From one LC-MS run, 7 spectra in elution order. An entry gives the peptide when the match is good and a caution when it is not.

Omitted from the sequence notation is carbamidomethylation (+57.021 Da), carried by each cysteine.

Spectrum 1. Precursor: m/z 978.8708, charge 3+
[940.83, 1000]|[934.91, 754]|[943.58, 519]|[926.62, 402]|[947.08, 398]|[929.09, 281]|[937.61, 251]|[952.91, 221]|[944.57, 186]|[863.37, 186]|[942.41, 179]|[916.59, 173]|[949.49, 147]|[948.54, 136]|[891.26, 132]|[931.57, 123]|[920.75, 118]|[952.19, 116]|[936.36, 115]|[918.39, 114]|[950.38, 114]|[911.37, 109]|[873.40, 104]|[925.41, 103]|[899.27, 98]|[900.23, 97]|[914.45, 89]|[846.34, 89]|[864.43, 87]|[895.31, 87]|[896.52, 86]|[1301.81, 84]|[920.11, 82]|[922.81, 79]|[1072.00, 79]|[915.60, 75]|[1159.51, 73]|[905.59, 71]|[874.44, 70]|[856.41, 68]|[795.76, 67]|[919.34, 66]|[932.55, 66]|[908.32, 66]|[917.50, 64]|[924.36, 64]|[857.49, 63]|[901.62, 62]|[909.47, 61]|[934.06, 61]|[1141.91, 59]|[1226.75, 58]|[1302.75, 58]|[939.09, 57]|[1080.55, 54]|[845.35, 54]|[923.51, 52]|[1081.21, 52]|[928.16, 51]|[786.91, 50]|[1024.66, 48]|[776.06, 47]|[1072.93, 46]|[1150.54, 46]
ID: DAKFRRNQKFANRGTVEAIRQAKASA at M+1, 60%
Ions assigned:
[940.83, 1000] [unassigned]|[934.91, 754] [unassigned]|[943.58, 519] [unassigned]|[926.62, 402] [unassigned]|[947.08, 398] [unassigned]|[929.09, 281] [unassigned]|[937.61, 251] [unassigned]|[952.91, 221] [unassigned]|[944.57, 186] [unassigned]|[863.37, 186] [unassigned]|[942.41, 179] [unassigned]|[916.59, 173] [unassigned]|[949.49, 147] [unassigned]|[948.54, 136] [unassigned]|[891.26, 132] [unassigned]|[931.57, 123] [unassigned]|[920.75, 118] [unassigned]|[952.19, 116] [unassigned]|[936.36, 115] [unassigned]|[918.39, 114] [unassigned]|[950.38, 114] [unassigned]|[911.37, 109] [unassigned]|[873.40, 104] [unassigned]|[925.41, 103] [unassigned]|[899.27, 98] [unassigned]|[900.23, 97] [unassigned]|[914.45, 89] [unassigned]|[846.34, 89] [unassigned]|[864.43, 87] [unassigned]|[895.31, 87] [unassigned]|[896.52, 86] [unassigned]|[1301.81, 84] [y13]|[920.11, 82] [b24+++]|[922.81, 79] [unassigned]|[1072.00, 79] [unassigned]|[915.60, 75] [unassigned]|[1159.51, 73] [unassigned]|[905.59, 71] [unassigned]|[874.44, 70] [unassigned]|[856.41, 68] [unassigned]|[795.76, 67] [unassigned]|[919.34, 66] [unassigned]|[932.55, 66] [unassigned]|[908.32, 66] [unassigned]|[917.50, 64] [unassigned]|[924.36, 64] [unassigned]|[857.49, 63] [unassigned]|[901.62, 62] [unassigned]|[909.47, 61] [unassigned]|[934.06, 61] [unassigned]|[1141.91, 59] [unassigned]|[1226.75, 58] [unassigned]|[1302.75, 58] [y13 iso1]|[939.09, 57] [unassigned]|[1080.55, 54] [y20++]|[845.35, 54] [unassigned]|[923.51, 52] [unassigned]|[1081.21, 52] [unassigned]|[928.16, 51] [unassigned]|[786.91, 50] [unassigned]|[1024.66, 48] [unassigned]|[776.06, 47] [unassigned]|[1072.93, 46] [unassigned]|[1150.54, 46] [unassigned]

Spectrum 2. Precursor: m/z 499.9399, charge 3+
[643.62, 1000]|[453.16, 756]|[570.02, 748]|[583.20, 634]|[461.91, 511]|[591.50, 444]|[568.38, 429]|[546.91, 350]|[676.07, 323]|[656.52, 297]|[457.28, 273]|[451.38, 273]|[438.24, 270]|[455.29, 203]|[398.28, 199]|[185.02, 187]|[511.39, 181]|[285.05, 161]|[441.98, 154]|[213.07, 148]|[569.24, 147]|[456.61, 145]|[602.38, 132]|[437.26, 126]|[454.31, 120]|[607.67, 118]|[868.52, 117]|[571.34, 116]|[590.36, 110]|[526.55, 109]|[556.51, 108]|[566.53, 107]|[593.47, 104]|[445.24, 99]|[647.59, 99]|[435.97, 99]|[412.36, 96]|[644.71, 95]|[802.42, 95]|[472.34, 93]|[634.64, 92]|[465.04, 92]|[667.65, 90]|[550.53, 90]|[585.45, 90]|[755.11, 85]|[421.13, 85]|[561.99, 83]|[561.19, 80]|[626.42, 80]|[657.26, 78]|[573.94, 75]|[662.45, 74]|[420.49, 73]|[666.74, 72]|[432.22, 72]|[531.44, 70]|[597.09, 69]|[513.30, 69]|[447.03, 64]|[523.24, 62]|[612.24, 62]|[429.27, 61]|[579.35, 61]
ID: (+26.02)-DAFSKNLKLGIHE, 75%
Ions assigned:
[643.62, 1000] [y11++]|[453.16, 756] [y12+++]|[570.02, 748] [y10++]|[583.20, 634] [unassigned]|[461.91, 511] [unassigned]|[591.50, 444] [unassigned]|[568.38, 429] [y5]|[546.91, 350] [unassigned]|[676.07, 323] [b12++]|[656.52, 297] [unassigned]|[457.28, 273] [unassigned]|[451.38, 273] [unassigned]|[438.24, 270] [unassigned]|[455.29, 203] [y4]|[398.28, 199] [y3]|[185.02, 187] [unassigned]|[511.39, 181] [unassigned]|[285.05, 161] [y2 or y5++]|[441.98, 154] [unassigned]|[213.07, 148] [b2]|[569.24, 147] [y5 iso1]|[456.61, 145] [unassigned]|[602.38, 132] [unassigned]|[437.26, 126] [y4-H2O]|[454.31, 120] [unassigned]|[607.67, 118] [b11++]|[868.52, 117] [unassigned]|[571.34, 116] [unassigned]|[590.36, 110] [unassigned]|[526.55, 109] [y9++]|[556.51, 108] [unassigned]|[566.53, 107] [unassigned]|[593.47, 104] [unassigned]|[445.24, 99] [unassigned]|[647.59, 99] [unassigned]|[435.97, 99] [unassigned]|[412.36, 96] [unassigned]|[644.71, 95] [unassigned]|[802.42, 95] [b7]|[472.34, 93] [unassigned]|[634.64, 92] [unassigned]|[465.04, 92] [unassigned]|[667.65, 90] [unassigned]|[550.53, 90] [unassigned]|[585.45, 90] [unassigned]|[755.11, 85] [unassigned]|[421.13, 85] [unassigned]|[561.99, 83] [unassigned]|[561.19, 80] [unassigned]|[626.42, 80] [unassigned]|[657.26, 78] [unassigned]|[573.94, 75] [unassigned]|[662.45, 74] [unassigned]|[420.49, 73] [unassigned]|[666.74, 72] [unassigned]|[432.22, 72] [unassigned]|[531.44, 70] [unassigned]|[597.09, 69] [unassigned]|[513.30, 69] [b9-H2O++]|[447.03, 64] [unassigned]|[523.24, 62] [unassigned]|[612.24, 62] [unassigned]|[429.27, 61] [unassigned]|[579.35, 61] [unassigned]

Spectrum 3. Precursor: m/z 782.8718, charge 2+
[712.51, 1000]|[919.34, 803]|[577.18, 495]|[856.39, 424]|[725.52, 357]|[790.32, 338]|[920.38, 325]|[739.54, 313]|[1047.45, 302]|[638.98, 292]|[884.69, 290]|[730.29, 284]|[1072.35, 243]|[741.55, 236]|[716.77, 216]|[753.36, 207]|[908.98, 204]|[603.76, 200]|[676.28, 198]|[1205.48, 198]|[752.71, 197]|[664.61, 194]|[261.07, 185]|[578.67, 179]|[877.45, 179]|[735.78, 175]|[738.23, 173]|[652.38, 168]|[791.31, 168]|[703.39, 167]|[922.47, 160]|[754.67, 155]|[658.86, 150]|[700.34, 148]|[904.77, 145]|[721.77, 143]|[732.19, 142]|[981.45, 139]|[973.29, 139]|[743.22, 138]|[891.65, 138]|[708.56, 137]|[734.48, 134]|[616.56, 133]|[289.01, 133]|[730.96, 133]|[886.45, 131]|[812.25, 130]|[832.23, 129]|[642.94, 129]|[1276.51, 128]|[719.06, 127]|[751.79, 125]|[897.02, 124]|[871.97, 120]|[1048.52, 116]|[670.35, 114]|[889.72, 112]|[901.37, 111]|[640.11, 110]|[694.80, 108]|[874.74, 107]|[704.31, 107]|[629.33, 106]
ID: (+26.02)-DFAGTKENVWERS, 85%
Ions assigned:
[712.51, 1000] [y12++]|[919.34, 803] [y7]|[577.18, 495] [y4]|[856.39, 424] [unassigned]|[725.52, 357] [unassigned]|[790.32, 338] [y6]|[920.38, 325] [y7 iso1]|[739.54, 313] [unassigned]|[1047.45, 302] [y8]|[638.98, 292] [y11++]|[884.69, 290] [unassigned]|[730.29, 284] [unassigned]|[1072.35, 243] [unassigned]|[741.55, 236] [unassigned]|[716.77, 216] [unassigned]|[753.36, 207] [unassigned]|[908.98, 204] [unassigned]|[603.76, 200] [unassigned]|[676.28, 198] [y5]|[1205.48, 198] [y10]|[752.71, 197] [unassigned]|[664.61, 194] [unassigned]|[261.07, 185] [a2]|[578.67, 179] [unassigned]|[877.45, 179] [unassigned]|[735.78, 175] [unassigned]|[738.23, 173] [unassigned]|[652.38, 168] [unassigned]|[791.31, 168] [y6 iso1]|[703.39, 167] [unassigned]|[922.47, 160] [unassigned]|[754.67, 155] [unassigned]|[658.86, 150] [unassigned]|[700.34, 148] [unassigned]|[904.77, 145] [unassigned]|[721.77, 143] [unassigned]|[732.19, 142] [unassigned]|[981.45, 139] [unassigned]|[973.29, 139] [unassigned]|[743.22, 138] [unassigned]|[891.65, 138] [unassigned]|[708.56, 137] [unassigned]|[734.48, 134] [unassigned]|[616.56, 133] [unassigned]|[289.01, 133] [b2]|[730.96, 133] [unassigned]|[886.45, 131] [unassigned]|[812.25, 130] [unassigned]|[832.23, 129] [unassigned]|[642.94, 129] [unassigned]|[1276.51, 128] [y11]|[719.06, 127] [unassigned]|[751.79, 125] [unassigned]|[897.02, 124] [unassigned]|[871.97, 120] [unassigned]|[1048.52, 116] [y8 iso1]|[670.35, 114] [unassigned]|[889.72, 112] [unassigned]|[901.37, 111] [y7-H2O]|[640.11, 110] [unassigned]|[694.80, 108] [unassigned]|[874.74, 107] [unassigned]|[704.31, 107] [unassigned]|[629.33, 106] [unassigned]

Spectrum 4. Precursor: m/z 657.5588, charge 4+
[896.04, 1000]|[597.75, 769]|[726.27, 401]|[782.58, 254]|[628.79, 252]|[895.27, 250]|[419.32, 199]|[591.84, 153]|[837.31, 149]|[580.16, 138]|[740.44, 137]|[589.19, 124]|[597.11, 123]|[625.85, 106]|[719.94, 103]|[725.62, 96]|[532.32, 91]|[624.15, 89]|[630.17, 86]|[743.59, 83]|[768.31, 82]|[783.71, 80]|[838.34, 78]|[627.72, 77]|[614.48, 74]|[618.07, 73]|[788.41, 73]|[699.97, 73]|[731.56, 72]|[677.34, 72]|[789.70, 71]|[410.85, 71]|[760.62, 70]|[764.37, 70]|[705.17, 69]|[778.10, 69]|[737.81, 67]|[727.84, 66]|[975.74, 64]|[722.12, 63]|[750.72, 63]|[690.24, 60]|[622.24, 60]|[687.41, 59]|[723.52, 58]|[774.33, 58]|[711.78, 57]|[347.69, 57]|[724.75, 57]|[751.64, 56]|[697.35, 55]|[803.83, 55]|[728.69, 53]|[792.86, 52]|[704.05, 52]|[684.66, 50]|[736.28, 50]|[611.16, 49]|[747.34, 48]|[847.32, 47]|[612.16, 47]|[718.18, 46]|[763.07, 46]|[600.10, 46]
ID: DPHQQACPEIYEGLYSLQHRGQ at M+1, 85%
Ions assigned:
[896.04, 1000] [unassigned]|[597.75, 769] [y15+++]|[726.27, 401] [y12++]|[782.58, 254] [y13++]|[628.79, 252] [unassigned]|[895.27, 250] [y15++]|[419.32, 199] [b7++]|[591.84, 153] [unassigned]|[837.31, 149] [b7]|[580.16, 138] [unassigned]|[740.44, 137] [unassigned]|[589.19, 124] [b5-NH3 or b10++]|[597.11, 123] [unassigned]|[625.85, 106] [unassigned]|[719.94, 103] [unassigned]|[725.62, 96] [unassigned]|[532.32, 91] [b9++]|[624.15, 89] [unassigned]|[630.17, 86] [unassigned]|[743.59, 83] [unassigned]|[768.31, 82] [unassigned]|[783.71, 80] [unassigned]|[838.34, 78] [b7 iso1]|[627.72, 77] [unassigned]|[614.48, 74] [unassigned]|[618.07, 73] [unassigned]|[788.41, 73] [unassigned]|[699.97, 73] [unassigned]|[731.56, 72] [unassigned]|[677.34, 72] [b6]|[789.70, 71] [unassigned]|[410.85, 71] [unassigned]|[760.62, 70] [unassigned]|[764.37, 70] [unassigned]|[705.17, 69] [unassigned]|[778.10, 69] [unassigned]|[737.81, 67] [unassigned]|[727.84, 66] [unassigned]|[975.74, 64] [unassigned]|[722.12, 63] [unassigned]|[750.72, 63] [unassigned]|[690.24, 60] [unassigned]|[622.24, 60] [unassigned]|[687.41, 59] [unassigned]|[723.52, 58] [unassigned]|[774.33, 58] [unassigned]|[711.78, 57] [unassigned]|[347.69, 57] [unassigned]|[724.75, 57] [unassigned]|[751.64, 56] [unassigned]|[697.35, 55] [unassigned]|[803.83, 55] [unassigned]|[728.69, 53] [unassigned]|[792.86, 52] [unassigned]|[704.05, 52] [unassigned]|[684.66, 50] [unassigned]|[736.28, 50] [unassigned]|[611.16, 49] [unassigned]|[747.34, 48] [unassigned]|[847.32, 47] [unassigned]|[612.16, 47] [unassigned]|[718.18, 46] [unassigned]|[763.07, 46] [unassigned]|[600.10, 46] [unassigned]

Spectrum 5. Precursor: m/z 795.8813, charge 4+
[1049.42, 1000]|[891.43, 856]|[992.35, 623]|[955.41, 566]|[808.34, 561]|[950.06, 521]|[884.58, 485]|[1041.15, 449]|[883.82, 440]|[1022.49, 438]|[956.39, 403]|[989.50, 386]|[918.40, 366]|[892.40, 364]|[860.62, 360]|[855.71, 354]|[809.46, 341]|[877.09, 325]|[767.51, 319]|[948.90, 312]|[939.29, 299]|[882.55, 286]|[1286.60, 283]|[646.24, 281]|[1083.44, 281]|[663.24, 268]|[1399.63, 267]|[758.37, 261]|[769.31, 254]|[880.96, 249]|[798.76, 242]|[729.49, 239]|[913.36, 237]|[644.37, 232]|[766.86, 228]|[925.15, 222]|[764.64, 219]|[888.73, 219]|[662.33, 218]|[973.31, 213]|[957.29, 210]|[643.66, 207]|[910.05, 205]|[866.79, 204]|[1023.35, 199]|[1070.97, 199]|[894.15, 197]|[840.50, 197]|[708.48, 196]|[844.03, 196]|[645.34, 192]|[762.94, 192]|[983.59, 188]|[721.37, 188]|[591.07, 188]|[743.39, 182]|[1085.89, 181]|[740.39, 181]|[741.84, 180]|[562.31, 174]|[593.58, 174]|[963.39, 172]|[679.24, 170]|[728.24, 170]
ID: DMIRYEFKNSEGNPVITYMTKEQEEK at M+1, 80%; else DMIRYEFKNSEGN(+0.98)PVITYMTKEQEEK, 15%
Either deamidation, or the instrument picked a heavier isotope.
Ions assigned for the first candidate:
[1049.42, 1000] [y18++]|[891.43, 856] [y7]|[992.35, 623] [y17++]|[955.41, 566] [b7]|[808.34, 561] [b6]|[950.06, 521] [unassigned]|[884.58, 485] [unassigned]|[1041.15, 449] [unassigned]|[883.82, 440] [y15++]|[1022.49, 438] [y8]|[956.39, 403] [b7 iso1]|[989.50, 386] [unassigned]|[918.40, 366] [unassigned]|[892.40, 364] [y7 iso1]|[860.62, 360] [unassigned]|[855.71, 354] [y14++]|[809.46, 341] [b6 iso1]|[877.09, 325] [unassigned]|[767.51, 319] [unassigned]|[948.90, 312] [y16++]|[939.29, 299] [unassigned]|[882.55, 286] [unassigned]|[1286.60, 283] [y10]|[646.24, 281] [unassigned]|[1083.44, 281] [b8]|[663.24, 268] [unassigned]|[1399.63, 267] [y11]|[758.37, 261] [unassigned]|[769.31, 254] [unassigned]|[880.96, 249] [unassigned]|[798.76, 242] [unassigned]|[729.49, 239] [unassigned]|[913.36, 237] [unassigned]|[644.37, 232] [unassigned]|[766.86, 228] [unassigned]|[925.15, 222] [unassigned]|[764.64, 219] [unassigned]|[888.73, 219] [unassigned]|[662.33, 218] [y5]|[973.31, 213] [unassigned]|[957.29, 210] [unassigned]|[643.66, 207] [unassigned]|[910.05, 205] [unassigned]|[866.79, 204] [unassigned]|[1023.35, 199] [y8 iso1]|[1070.97, 199] [unassigned]|[894.15, 197] [unassigned]|[840.50, 197] [unassigned]|[708.48, 196] [unassigned]|[844.03, 196] [unassigned]|[645.34, 192] [unassigned]|[762.94, 192] [unassigned]|[983.59, 188] [unassigned]|[721.37, 188] [unassigned]|[591.07, 188] [unassigned]|[743.39, 182] [unassigned]|[1085.89, 181] [unassigned]|[740.39, 181] [unassigned]|[741.84, 180] [unassigned]|[562.31, 174] [unassigned]|[593.58, 174] [unassigned]|[963.39, 172] [unassigned]|[679.24, 170] [b5]|[728.24, 170] [unassigned]

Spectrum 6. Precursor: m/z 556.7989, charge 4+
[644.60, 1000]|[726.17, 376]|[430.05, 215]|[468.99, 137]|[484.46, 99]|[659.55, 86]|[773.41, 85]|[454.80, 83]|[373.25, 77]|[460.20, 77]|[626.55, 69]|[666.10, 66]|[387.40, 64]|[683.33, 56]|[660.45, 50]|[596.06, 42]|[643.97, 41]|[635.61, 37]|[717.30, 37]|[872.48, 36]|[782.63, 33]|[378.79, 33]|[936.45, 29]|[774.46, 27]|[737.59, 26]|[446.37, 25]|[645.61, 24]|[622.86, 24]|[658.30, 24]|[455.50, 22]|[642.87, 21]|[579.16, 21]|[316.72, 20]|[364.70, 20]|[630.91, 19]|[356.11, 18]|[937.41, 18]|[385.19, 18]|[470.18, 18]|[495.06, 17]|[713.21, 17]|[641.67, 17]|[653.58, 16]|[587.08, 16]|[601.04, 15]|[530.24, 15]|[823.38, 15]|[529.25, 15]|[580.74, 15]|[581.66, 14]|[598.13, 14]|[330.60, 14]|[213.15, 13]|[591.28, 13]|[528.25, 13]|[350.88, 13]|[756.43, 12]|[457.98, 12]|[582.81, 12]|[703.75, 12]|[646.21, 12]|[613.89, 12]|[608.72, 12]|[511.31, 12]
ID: DLRQFLYPSWTWQNKKI at M+1, 99%
Ions assigned:
[644.60, 1000] [y10++]|[726.17, 376] [y11++]|[430.05, 215] [y10+++]|[468.99, 137] [b7++]|[484.46, 99] [y11+++ or y4-H2O]|[659.55, 86] [unassigned]|[773.41, 85] [b6]|[454.80, 83] [unassigned]|[373.25, 77] [unassigned]|[460.20, 77] [unassigned]|[626.55, 69] [unassigned]|[666.10, 66] [unassigned]|[387.40, 64] [b6++]|[683.33, 56] [unassigned]|[660.45, 50] [unassigned]|[596.06, 42] [y9++]|[643.97, 41] [unassigned]|[635.61, 37] [unassigned]|[717.30, 37] [unassigned]|[872.48, 36] [unassigned]|[782.63, 33] [y12++]|[378.79, 33] [unassigned]|[936.45, 29] [b7]|[774.46, 27] [b6 iso1]|[737.59, 26] [unassigned]|[446.37, 25] [unassigned]|[645.61, 24] [unassigned]|[622.86, 24] [unassigned]|[658.30, 24] [unassigned]|[455.50, 22] [unassigned]|[642.87, 21] [unassigned]|[579.16, 21] [unassigned]|[316.72, 20] [unassigned]|[364.70, 20] [unassigned]|[630.91, 19] [unassigned]|[356.11, 18] [unassigned]|[937.41, 18] [b7 iso1]|[385.19, 18] [unassigned]|[470.18, 18] [unassigned]|[495.06, 17] [unassigned]|[713.21, 17] [unassigned]|[641.67, 17] [unassigned]|[653.58, 16] [unassigned]|[587.08, 16] [unassigned]|[601.04, 15] [unassigned]|[530.24, 15] [unassigned]|[823.38, 15] [unassigned]|[529.25, 15] [unassigned]|[580.74, 15] [unassigned]|[581.66, 14] [unassigned]|[598.13, 14] [unassigned]|[330.60, 14] [unassigned]|[213.15, 13] [unassigned]|[591.28, 13] [unassigned]|[528.25, 13] [unassigned]|[350.88, 13] [unassigned]|[756.43, 12] [unassigned]|[457.98, 12] [unassigned]|[582.81, 12] [unassigned]|[703.75, 12] [unassigned]|[646.21, 12] [unassigned]|[613.89, 12] [unassigned]|[608.72, 12] [unassigned]|[511.31, 12] [unassigned]

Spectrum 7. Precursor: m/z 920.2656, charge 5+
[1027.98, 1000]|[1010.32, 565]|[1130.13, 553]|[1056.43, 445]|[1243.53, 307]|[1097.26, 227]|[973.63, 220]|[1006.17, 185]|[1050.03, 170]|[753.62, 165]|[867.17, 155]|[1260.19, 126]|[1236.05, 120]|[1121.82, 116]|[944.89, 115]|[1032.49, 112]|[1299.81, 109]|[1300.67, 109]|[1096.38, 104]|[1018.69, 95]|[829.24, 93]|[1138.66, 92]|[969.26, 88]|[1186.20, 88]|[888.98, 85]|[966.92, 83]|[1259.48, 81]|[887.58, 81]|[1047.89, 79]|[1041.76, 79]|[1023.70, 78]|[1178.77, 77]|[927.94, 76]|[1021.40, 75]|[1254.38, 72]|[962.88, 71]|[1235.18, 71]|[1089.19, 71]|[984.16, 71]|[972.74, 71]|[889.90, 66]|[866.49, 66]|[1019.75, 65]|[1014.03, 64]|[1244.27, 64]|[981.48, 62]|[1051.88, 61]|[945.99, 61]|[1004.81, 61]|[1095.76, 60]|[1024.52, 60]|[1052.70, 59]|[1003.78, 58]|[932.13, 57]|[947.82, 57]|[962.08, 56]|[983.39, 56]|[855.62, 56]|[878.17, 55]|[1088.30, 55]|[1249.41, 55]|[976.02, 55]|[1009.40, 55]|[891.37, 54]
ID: DPYLAFIAYEKGGNDTEIINLCN(+0.98)ENSMFKQLARYLLKRS at M+1, 50%; else DPYLAFIAYEKGGNDTEIINLCNEN(+0.98)SMFKQLARYLLKRS at M+1, 20%; else DPYLAFIAYEKGGNDTEIIN(+0.98)LCNENSMFKQLARYLLKRS at M+1, 5%; else DPYLAFIAYEKGGNDTEIINLCNENSMFKQ(+0.98)LARYLLKRS at M+1, 5%
Ions assigned for the first candidate:
[1027.98, 1000] [unassigned]|[1010.32, 565] [unassigned]|[1130.13, 553] [y18++]|[1056.43, 445] [b19++]|[1243.53, 307] [y20++]|[1097.26, 227] [unassigned]|[973.63, 220] [unassigned]|[1006.17, 185] [unassigned]|[1050.03, 170] [y17++]|[753.62, 165] [unassigned]|[867.17, 155] [unassigned]|[1260.19, 126] [unassigned]|[1236.05, 120] [unassigned]|[1121.82, 116] [unassigned]|[944.89, 115] [unassigned]|[1032.49, 112] [unassigned]|[1299.81, 109] [unassigned]|[1300.67, 109] [unassigned]|[1096.38, 104] [unassigned]|[1018.69, 95] [unassigned]|[829.24, 93] [unassigned]|[1138.66, 92] [unassigned]|[969.26, 88] [unassigned]|[1186.20, 88] [unassigned]|[888.98, 85] [unassigned]|[966.92, 83] [unassigned]|[1259.48, 81] [unassigned]|[887.58, 81] [unassigned]|[1047.89, 79] [unassigned]|[1041.76, 79] [unassigned]|[1023.70, 78] [unassigned]|[1178.77, 77] [unassigned]|[927.94, 76] [unassigned]|[1021.40, 75] [unassigned]|[1254.38, 72] [unassigned]|[962.88, 71] [unassigned]|[1235.18, 71] [unassigned]|[1089.19, 71] [unassigned]|[984.16, 71] [unassigned]|[972.74, 71] [unassigned]|[889.90, 66] [unassigned]|[866.49, 66] [unassigned]|[1019.75, 65] [unassigned]|[1014.03, 64] [unassigned]|[1244.27, 64] [unassigned]|[981.48, 62] [unassigned]|[1051.88, 61] [unassigned]|[945.99, 61] [unassigned]|[1004.81, 61] [unassigned]|[1095.76, 60] [unassigned]|[1024.52, 60] [unassigned]|[1052.70, 59] [unassigned]|[1003.78, 58] [unassigned]|[932.13, 57] [unassigned]|[947.82, 57] [unassigned]|[962.08, 56] [unassigned]|[983.39, 56] [unassigned]|[855.62, 56] [unassigned]|[878.17, 55] [unassigned]|[1088.30, 55] [unassigned]|[1249.41, 55] [unassigned]|[976.02, 55] [unassigned]|[1009.40, 55] [unassigned]|[891.37, 54] [b8]

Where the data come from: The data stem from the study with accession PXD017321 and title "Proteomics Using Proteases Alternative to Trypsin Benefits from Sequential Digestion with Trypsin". Species sampled: Schizosaccharomyces pombe OY26. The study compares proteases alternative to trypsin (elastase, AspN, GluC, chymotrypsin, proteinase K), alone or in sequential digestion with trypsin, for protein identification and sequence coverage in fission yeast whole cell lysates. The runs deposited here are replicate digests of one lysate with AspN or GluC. Recorded for this sample: strain: oy26; material: whole cell lysate; extract: in-gel digest with AspN. The sample was digested using Asp-N. Spectra were acquired by CID fragmentation; the instrument was LTQ Orbitrap Elite. Fragment tolerance: 0.5 m/z.